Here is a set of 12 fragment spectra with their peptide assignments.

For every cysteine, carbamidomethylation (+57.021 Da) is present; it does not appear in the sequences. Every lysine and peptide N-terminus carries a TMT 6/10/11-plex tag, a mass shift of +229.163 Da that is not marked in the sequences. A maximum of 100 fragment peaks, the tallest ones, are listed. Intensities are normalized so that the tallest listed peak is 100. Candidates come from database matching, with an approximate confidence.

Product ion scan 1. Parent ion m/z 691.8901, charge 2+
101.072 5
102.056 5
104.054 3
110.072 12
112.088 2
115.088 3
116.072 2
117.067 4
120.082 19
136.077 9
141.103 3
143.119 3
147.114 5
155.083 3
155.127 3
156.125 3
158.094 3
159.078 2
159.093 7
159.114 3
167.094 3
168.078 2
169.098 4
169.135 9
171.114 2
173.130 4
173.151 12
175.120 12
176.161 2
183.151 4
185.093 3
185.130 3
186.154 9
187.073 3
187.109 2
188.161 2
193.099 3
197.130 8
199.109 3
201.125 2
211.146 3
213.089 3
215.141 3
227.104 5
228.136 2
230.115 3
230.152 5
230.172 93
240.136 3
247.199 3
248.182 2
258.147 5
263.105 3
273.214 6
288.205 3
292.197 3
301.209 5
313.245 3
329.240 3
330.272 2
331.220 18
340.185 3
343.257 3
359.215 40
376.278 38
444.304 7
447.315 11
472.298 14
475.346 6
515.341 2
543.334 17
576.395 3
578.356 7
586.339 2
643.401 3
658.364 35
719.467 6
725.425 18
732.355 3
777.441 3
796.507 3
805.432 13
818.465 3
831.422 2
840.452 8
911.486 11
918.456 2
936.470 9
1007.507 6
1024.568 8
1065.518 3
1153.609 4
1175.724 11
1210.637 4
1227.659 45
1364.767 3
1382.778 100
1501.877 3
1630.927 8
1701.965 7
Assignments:
376.28 y1+ +K
447.32 y2+ +A
578.36 y3+ +M
725.43 y4+ +F
840.45 y5+ +D
911.49 y6+ +A
1024.57 y7+ +I
359.22 b1+ +E
472.30 b2+ +I
543.33 b3+ +A
658.36 b4+ +D
805.43 b5+ +F
936.47 b6+ +M
1007.51 b7+ +A
918.46 b6-H2O+
331.22 a1+
444.30 a2+
515.34 a3+
777.44 a5+
1382.78 p+
102.06 Imm-E
104.05 Imm-M
120.08 Imm-F
230.17 tag ion
Best match: EIADFMAK (0.99)

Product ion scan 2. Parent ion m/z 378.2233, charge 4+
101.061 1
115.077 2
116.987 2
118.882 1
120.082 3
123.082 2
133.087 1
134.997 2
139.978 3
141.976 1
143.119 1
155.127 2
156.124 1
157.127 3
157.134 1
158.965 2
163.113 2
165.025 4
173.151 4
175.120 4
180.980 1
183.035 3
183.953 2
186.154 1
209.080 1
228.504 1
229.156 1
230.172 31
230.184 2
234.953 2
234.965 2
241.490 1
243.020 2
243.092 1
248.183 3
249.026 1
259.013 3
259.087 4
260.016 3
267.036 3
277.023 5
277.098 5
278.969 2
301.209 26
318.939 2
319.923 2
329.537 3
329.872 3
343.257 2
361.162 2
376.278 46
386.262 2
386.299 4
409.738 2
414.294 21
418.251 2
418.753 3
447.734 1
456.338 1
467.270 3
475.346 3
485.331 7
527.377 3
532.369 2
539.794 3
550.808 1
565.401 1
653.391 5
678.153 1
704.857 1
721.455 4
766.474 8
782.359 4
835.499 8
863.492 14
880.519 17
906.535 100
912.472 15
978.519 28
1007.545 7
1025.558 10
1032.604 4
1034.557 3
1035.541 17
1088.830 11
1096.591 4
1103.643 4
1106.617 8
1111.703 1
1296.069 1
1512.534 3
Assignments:
376.28 y1+ +K
475.35 y2+ +V
532.37 y3+ +G
912.47 y6+ +LND(ca)
1025.56 y7+ +I
1096.59 y8+ +A
301.21 b1+ +A
414.29 b2+ +L
485.33 b3+ +A
978.52 b7+
1035.54 b8+ +G
782.36 y5-NH3+
447.73 y6-H2O++
1007.55 y7-H2O+
539.79 y8-H2O++
386.30 a2+
230.17 tag ion
Best match: ALAILNDGVK + a calcium ion in place of two protons (+37.947 Da) (site open) (0.90)

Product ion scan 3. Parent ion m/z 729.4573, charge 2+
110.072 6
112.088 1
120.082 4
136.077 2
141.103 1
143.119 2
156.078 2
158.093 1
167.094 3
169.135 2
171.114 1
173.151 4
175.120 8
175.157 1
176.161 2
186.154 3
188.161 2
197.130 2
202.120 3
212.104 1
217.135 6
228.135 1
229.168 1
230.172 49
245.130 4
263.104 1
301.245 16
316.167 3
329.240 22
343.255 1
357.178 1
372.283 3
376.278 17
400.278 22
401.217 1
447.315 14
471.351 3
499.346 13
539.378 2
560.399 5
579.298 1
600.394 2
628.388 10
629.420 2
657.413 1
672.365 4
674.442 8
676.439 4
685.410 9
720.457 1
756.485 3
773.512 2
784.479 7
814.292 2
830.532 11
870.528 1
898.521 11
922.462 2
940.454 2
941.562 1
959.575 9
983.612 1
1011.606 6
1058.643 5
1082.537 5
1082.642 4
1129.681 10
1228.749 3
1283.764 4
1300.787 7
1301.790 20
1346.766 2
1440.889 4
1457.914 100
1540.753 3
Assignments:
376.28 y1+ +K
447.32 y2+ +A
560.40 y3+ +I
674.44 y4+ +N
773.51 y5+ +V
830.53 y6+ +G
959.58 y7+ +Q(deam)
1058.64 y8+ +V
1129.68 y9+ +A
329.24 b1+ +V
400.28 b2+ +A
499.35 b3+ +V
628.39 b4+ +Q(deam)
685.41 b5+ +G
784.48 b6+ +V
898.52 b7+ +N
1011.61 b8+ +I
1082.64 b9+ +A
657.41 y4-NH3+
756.49 y5-NH3+
301.25 a1+
372.28 a2+
471.35 a3+
600.39 a4+
870.53 a7+
983.61 a8+
720.46 p-H2O++
1457.91 p+
143.12 internal AV-CO
171.11 internal AV
228.14 internal NI
357.18 internal AVQ(deam)G
230.17 tag ion
Best match: VAVQ(deam)GVNIAK (0.99)

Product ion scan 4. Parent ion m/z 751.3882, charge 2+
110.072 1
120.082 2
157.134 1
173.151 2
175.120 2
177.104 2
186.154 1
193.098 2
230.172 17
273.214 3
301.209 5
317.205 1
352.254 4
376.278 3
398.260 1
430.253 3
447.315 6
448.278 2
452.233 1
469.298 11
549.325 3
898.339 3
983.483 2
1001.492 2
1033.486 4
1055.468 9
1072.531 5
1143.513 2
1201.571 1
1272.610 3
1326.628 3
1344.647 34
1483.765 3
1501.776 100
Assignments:
376.28 y1+ +K
447.32 y2+ +A
1001.49 y8+
1072.53 y9+ +A
1201.57 y10+ +E
301.21 b1+ +A
430.25 b2+ +E
1055.47 b9+
983.48 y8-H2O+
273.21 a1+
1501.78 p+
230.17 tag ion
Best match: AEAGSAMADAK + a sodium ion in place of a proton (+21.982 Da) (site open) (0.90)

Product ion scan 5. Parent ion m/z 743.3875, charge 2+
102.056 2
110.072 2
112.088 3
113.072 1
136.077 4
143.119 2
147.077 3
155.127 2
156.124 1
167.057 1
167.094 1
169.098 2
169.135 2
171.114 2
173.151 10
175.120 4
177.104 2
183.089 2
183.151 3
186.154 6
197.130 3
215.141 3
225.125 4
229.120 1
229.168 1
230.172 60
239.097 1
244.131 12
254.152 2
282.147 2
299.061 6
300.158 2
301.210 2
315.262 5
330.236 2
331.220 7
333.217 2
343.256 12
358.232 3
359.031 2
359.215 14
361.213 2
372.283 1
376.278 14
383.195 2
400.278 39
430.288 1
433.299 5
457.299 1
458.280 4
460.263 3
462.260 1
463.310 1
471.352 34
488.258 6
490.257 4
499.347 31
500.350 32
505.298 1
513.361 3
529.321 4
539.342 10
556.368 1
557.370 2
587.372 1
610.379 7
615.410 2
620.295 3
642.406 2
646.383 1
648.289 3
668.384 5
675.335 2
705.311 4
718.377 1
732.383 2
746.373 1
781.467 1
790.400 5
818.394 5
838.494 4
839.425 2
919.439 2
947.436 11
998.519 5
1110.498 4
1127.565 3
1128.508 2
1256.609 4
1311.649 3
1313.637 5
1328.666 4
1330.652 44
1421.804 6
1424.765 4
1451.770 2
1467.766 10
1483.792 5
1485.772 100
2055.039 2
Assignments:
376.28 y1+ +K
539.34 y2+ +Y
668.38 y3+ +E
781.47 y4+ +L
838.49 y5+ +G
998.52 y6+ +C
1127.57 y7+ +E
359.22 b1+ +E
488.26 b2+ +E
648.29 b3+ +C
705.31 b4+ +G
818.39 b5+ +L
947.44 b6+ +E
1110.50 b7+ +Y
331.22 a1+
460.26 a2+
620.30 a3+
790.40 a5+
919.44 a6+
1485.77 p+
102.06 Imm-E
136.08 Imm-Y
230.17 tag ion
Best match: EECGLEYK (0.99)

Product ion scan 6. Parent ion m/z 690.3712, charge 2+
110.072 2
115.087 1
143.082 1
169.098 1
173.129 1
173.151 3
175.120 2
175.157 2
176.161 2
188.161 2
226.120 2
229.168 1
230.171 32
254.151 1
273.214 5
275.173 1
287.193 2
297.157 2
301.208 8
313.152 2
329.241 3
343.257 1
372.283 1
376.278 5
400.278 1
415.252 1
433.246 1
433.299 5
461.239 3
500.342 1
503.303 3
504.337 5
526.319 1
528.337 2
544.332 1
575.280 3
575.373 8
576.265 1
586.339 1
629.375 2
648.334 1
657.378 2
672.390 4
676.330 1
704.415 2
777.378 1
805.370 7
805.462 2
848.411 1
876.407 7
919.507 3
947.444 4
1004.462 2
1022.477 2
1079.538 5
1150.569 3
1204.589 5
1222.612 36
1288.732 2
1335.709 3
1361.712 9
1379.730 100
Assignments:
376.28 y1+ +K
433.30 y2+ +G
504.34 y3+ +A
575.37 y4+ +A
704.42 y5+ +Q(deam)
805.46 y6+ +T
919.51 y7+ +N
1079.54 y8+ +C
301.21 b1+ +A
461.24 b2+ +C
575.28 b3+ +N
676.33 b4+ +T
805.37 b5+ +Q(deam)
876.41 b6+ +A
947.44 b7+ +A
1004.46 b8+ +G
273.21 a1+
433.25 a2+
648.33 a4+
777.38 a5+
848.41 a6+
1379.73 p+
230.17 tag ion
Best match: ACNTQ(deam)AAGK (0.99)

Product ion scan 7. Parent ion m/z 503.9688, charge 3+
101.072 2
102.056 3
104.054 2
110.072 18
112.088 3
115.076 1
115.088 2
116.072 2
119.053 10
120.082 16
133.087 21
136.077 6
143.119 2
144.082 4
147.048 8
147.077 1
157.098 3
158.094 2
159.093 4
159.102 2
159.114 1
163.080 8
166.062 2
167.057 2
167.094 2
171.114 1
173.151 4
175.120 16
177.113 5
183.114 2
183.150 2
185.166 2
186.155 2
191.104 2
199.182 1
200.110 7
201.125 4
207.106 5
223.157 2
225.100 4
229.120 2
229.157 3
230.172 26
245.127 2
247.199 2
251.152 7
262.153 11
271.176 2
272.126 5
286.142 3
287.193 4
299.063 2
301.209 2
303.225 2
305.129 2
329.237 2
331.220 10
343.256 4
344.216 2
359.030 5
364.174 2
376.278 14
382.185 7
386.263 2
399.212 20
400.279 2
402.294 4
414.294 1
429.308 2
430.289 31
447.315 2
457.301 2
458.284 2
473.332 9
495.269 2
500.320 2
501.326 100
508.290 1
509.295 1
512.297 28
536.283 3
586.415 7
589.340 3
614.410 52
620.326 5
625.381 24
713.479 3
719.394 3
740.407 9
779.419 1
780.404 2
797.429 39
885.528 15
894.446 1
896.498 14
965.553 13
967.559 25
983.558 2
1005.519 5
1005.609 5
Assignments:
175.12 y1+ +R
262.15 y2+ +S
399.21 y3+ +H
200.11 y3++
512.30 y4+ +L
625.38 y5+ +I
740.41 y6+ +D
797.43 y7+ +G
896.50 y8+ +V
331.22 b1+ +T
430.29 b2+ +V
501.33 b3+ +A
614.41 b4+ +I
713.48 b5+ +V
885.53 b7+ +GD
158.09 y1-NH3+
245.13 y2-NH3+
382.19 y3-NH3+
191.10 y3-H2O++
495.27 y4-NH3+
779.42 y7-H2O+
780.40 y7-NH3+
303.23 a1+
402.29 a2+
473.33 a3+
586.42 a4+
143.12 internal VA-CO
157.10 internal VG
171.11 internal VA
201.13 internal DI-CO
223.16 internal LH-CO
225.10 internal HS
229.12 internal DI
251.15 internal LH
272.13 internal VGD
286.14 internal GDI
110.07 Imm-H
112.09 Imm-R-NH3
230.17 tag ion
Best match: TVAIVGDILHSR (0.99)

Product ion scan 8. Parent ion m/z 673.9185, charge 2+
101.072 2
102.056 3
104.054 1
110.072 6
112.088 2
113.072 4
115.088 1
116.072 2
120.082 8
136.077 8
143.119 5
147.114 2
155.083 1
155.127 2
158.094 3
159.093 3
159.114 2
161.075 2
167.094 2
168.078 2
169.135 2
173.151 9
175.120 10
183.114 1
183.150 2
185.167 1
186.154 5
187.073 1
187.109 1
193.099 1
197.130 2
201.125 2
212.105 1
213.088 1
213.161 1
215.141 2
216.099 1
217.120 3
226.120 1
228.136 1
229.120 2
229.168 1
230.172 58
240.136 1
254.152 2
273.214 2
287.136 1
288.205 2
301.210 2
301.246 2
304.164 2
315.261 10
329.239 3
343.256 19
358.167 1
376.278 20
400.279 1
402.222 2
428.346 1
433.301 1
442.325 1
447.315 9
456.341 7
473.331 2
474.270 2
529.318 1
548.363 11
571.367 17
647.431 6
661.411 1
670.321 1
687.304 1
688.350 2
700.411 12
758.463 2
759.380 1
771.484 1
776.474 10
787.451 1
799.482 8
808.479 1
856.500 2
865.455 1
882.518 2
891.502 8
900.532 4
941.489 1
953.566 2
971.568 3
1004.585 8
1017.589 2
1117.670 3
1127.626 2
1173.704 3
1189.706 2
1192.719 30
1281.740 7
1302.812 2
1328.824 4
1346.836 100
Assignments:
376.28 y1+ +K
447.32 y2+ +A
548.36 y3+ +T
647.43 y4+ +V
776.47 y5+ +E
891.50 y6+ +D
1004.59 y7+ +I
343.26 b1+ +L
456.34 b2+ +I
571.37 b3+ +D
700.41 b4+ +E
799.48 b5+ +V
900.53 b6+ +T
971.57 b7+ +A
758.46 y5-H2O+
882.52 b6-H2O+
315.26 a1+
428.35 a2+
771.48 a5+
1346.84 p+
102.06 Imm-E
230.17 tag ion
Best match: LIDEVTAK (0.99)

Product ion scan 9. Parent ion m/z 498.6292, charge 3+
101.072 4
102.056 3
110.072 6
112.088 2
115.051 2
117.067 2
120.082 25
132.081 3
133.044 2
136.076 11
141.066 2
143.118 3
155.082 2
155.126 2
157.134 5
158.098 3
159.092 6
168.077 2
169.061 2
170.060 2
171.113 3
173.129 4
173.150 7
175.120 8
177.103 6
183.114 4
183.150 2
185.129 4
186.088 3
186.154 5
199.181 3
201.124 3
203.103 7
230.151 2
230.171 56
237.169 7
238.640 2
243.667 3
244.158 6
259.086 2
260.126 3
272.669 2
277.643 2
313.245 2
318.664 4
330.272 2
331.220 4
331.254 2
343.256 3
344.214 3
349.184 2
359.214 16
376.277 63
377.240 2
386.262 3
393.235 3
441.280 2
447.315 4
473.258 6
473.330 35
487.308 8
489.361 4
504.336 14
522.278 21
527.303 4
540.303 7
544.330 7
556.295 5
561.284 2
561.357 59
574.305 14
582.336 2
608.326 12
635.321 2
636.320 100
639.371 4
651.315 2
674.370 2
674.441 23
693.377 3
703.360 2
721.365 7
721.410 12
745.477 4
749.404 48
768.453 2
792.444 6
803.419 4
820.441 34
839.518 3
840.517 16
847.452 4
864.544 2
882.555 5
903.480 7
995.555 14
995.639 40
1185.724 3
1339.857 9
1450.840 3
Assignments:
376.28 y1+ +K
504.34 y2+ +Q
561.36 y3+ +G
674.44 y4+ +L
745.48 y5+ +A
359.21 b1+ +E
522.28 b2+ +Y
636.32 b3+ +N
749.40 b4+ +L
820.44 b5+ +A
487.31 y2-NH3+
244.16 y2-NH3++
544.33 y3-NH3+
272.67 y3-NH3++
803.42 b5-NH3+
331.22 a1+
608.33 a3+
721.41 a4+
792.44 a5+
143.12 internal LG-CO
157.13 internal LA-CO
171.11 internal LG
185.13 internal LA
186.09 internal GQ
101.07 Imm-Q
102.06 Imm-E
136.08 Imm-Y
230.17 tag ion
Best match: EYNLALGQK (0.99)

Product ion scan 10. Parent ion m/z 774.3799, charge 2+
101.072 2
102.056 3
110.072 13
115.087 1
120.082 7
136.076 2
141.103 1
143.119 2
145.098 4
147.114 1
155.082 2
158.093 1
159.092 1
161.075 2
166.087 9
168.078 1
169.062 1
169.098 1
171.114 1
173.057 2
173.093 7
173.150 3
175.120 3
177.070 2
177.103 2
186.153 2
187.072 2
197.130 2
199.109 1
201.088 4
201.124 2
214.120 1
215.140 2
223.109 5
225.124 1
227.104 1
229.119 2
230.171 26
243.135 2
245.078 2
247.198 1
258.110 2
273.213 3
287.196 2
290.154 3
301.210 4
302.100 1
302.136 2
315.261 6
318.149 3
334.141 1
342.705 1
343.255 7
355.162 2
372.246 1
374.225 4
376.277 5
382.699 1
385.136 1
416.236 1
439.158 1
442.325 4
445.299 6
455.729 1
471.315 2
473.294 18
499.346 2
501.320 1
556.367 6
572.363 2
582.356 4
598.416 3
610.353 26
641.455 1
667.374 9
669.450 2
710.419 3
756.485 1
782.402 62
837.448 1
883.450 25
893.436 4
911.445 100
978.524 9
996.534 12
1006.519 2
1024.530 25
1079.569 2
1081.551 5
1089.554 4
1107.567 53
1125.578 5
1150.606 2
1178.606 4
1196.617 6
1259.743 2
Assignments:
166.09 y1+ +F
223.11 y2+ +G
287.20 b1+ +G
374.23 b2+ +S
473.29 b3+ +V
610.35 b4+ +H
667.37 b5+ +G
782.40 b6+ +D
911.45 b7+ +E
1024.53 b8+ +L
1125.58 b9+ +T
1196.62 b10+ +A
334.14 y3-H2O+
382.70 b6-H2O++
893.44 b7-H2O+
1006.52 b8-H2O+
1107.57 b9-H2O+
1178.61 b10-H2O+
445.30 a3+
582.36 a4+
883.45 a7+
996.53 a8+
145.10 internal TA-CO
155.08 internal TA-H2O
169.06 internal EG-H2O
173.06 internal GD
173.09 internal TA
187.07 internal EG
197.13 internal LT-H2O
201.09 internal AE
215.14 internal LT
225.12 internal EL-H2O
243.14 internal EL
245.08 internal DE
258.11 internal AEG
302.10 internal GDE
302.14 internal TAE
439.16 internal HGDE
102.06 Imm-E
110.07 Imm-H
120.08 Imm-F
230.17 tag ion
Best match: GSVHGDELTAEGF (0.99)

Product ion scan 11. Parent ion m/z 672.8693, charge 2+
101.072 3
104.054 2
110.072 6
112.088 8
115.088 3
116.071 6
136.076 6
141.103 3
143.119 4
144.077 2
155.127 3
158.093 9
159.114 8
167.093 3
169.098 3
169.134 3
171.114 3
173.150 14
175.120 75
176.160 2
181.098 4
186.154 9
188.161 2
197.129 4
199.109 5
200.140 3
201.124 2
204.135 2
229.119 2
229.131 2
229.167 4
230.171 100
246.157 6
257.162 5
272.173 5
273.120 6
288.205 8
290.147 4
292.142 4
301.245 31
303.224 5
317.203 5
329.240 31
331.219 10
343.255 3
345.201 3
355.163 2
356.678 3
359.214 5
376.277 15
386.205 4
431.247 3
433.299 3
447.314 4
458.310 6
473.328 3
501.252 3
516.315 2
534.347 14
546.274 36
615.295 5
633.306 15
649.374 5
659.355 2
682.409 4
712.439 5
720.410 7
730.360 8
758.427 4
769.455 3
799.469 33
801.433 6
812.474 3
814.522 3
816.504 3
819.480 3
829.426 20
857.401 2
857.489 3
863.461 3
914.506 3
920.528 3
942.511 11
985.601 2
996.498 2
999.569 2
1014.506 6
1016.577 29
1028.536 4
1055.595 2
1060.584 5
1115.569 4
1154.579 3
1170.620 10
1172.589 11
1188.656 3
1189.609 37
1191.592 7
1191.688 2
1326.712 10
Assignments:
175.12 y1+ +R
290.15 y2+ +D
516.32 y4+ +LL
712.44 y6+ +PV
799.47 y7+ +S
1028.54 y9+ +ND
317.20 b1+ +S
431.25 b2+ +N
546.27 b3+ +D
633.31 b4+ +S
730.36 b5+ +P
829.43 b6+ +V
942.51 b7+ +L
1055.60 b8+ +L
1170.62 b9+ +D
158.09 y1-NH3+
273.12 y2-NH3+
386.21 y3-NH3+
615.30 b4-H2O+
801.43 a6+
112.09 Imm-R-NH3
230.17 tag ion
Best match: SNDSPVLLDR (0.99)

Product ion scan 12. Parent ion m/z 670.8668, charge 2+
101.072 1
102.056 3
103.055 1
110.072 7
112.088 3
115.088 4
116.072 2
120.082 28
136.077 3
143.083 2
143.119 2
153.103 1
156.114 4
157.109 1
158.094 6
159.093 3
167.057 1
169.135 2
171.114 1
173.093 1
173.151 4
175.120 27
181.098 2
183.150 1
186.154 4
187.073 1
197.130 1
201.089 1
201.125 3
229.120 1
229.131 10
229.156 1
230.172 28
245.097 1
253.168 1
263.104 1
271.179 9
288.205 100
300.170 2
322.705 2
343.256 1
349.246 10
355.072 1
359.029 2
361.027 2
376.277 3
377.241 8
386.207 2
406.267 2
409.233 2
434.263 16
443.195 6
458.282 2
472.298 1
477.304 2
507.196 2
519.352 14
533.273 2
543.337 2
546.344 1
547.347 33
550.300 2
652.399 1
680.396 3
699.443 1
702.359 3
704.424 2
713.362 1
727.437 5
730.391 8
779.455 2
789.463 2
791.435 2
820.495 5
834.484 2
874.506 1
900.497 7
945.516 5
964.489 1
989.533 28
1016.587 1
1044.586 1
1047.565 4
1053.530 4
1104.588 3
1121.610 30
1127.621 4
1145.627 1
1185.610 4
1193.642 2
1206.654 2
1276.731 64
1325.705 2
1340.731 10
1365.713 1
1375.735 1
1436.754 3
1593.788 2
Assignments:
175.12 y1+ +R
288.21 y2+ +L
550.30 y4+ +FD
964.49 y8+
377.24 b1+ +F
434.26 b2+ +G
547.35 b3+ +L
791.44 b5+ +PM(ox)
1053.53 b7+ +FD
157.11 y1-H2O+
158.09 y1-NH3+
271.18 y2-NH3+
386.21 y3-NH3+
533.27 y4-NH3+
730.39 y6-CH4SO+
900.50 y8-CH4SO+
727.44 b5-CH4SO+
874.51 b6-CH4SO+
989.53 b7-CH4SO+
349.25 a1+
406.27 a2+
519.35 a3+
1340.73 p+
143.12 internal GL-CO
171.11 internal GL
201.13 internal DL-CO
229.12 internal DL
245.10 internal PM(ox)
263.10 internal FD
507.20 internal PM(ox)FD
112.09 Imm-R-NH3
120.08 Imm-F
230.17 tag ion
Best match: FGLPM(ox)FDLR (0.90); FGLP(ox)MFDLR (0.10)

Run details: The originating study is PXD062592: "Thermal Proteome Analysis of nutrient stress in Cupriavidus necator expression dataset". The analysed material came from Cupriavidus necator H16. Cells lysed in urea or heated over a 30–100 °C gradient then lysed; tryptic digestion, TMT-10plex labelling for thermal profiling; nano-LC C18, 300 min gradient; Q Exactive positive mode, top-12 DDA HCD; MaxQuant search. Digest: trypsin. The data come from Q Exactive. The peak lists were processed by MaxQuant, which moves fragments of known charge to their 1+ m/z.